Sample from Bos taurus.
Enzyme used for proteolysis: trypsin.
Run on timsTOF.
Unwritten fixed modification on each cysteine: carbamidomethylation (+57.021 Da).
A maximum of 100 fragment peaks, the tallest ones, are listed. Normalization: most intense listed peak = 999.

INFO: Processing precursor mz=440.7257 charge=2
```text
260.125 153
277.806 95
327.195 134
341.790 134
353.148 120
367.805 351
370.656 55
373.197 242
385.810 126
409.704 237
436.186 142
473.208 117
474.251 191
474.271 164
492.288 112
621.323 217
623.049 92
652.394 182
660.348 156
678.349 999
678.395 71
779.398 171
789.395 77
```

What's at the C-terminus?
Arginine, written R.

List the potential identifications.
TTGEFLGR - confident

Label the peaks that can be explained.
260.125 (b3), 492.288 (y4), 660.348 (y6-H2O), 678.349 (y6), 779.398 (y7)